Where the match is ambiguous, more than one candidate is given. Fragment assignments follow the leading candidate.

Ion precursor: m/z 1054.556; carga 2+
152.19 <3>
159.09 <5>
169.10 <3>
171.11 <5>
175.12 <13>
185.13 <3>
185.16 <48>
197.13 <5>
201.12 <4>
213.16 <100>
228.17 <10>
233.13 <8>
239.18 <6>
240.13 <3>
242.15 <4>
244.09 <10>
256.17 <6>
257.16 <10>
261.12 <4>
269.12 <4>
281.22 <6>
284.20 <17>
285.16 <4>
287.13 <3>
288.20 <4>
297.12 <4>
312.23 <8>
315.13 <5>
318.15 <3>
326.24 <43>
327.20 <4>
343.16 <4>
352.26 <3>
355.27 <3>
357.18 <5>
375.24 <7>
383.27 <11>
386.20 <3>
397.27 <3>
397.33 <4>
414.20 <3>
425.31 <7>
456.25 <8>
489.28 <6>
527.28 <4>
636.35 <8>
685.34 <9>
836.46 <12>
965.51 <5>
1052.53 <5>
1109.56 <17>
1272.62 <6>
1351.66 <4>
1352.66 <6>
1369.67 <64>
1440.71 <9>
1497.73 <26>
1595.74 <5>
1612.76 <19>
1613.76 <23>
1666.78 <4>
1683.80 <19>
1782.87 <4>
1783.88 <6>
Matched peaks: 213.16 [b2], 1369.67 [y12], 185.16 [a2], 326.24 [b3], 1497.73 [y14], 1613.76 [y15 M+1], 1612.76 [y15], 1683.80 [y16], 284.20 [internal IVA], 1109.56 [y10], 175.12 [y1], 836.46 [y7], 383.27 [internal VIVA], 244.09 [internal AN(+0.98)G], 1440.71 [y13], 685.34 [y12++], 233.13 [internal PY-CO], 636.35 [y5], 312.23 [internal VIV], 375.24 [y3], 425.31 [b4], 489.28 [y4], 1352.66 [y12-NH3], 1783.88 [y17 M+1], 171.11 [internal VA], 1595.74 [y15-NH3], 1052.53 [y9], 965.51 [y8], 315.13 [internal AN(+0.98)GA], 1782.87 [y17], 261.12 [internal PY], 343.16 [internal VAN(+0.98)G], 1666.78 [y16-NH3], 1351.66 [y12-H2O], 288.20 [y2], 201.12 [internal SL], 169.10 [internal AP], 318.15 [internal PYG]
Candidate peptides: {"IVIVAN(+0.98)GAPYGSESLFNSLR": "firm"}
Modified residues: deamidation on N6; Monoisotopic mass: 2107.0950 Da; Matched intensity: 82%; Source protein: Protein YchN (ychN, P0AB53); Protein positions: 4-23; Observed mass: 2107.097 Da; Residues whose order the peaks leave open: I1-V2, P9-Y10, S14-L15

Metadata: In terms of species, the sample is from Escherichia coli. Proteins were proteolysed with trypsin. The peptide ions were fragmented by HCD; the mass spectrometer was Q Exactive.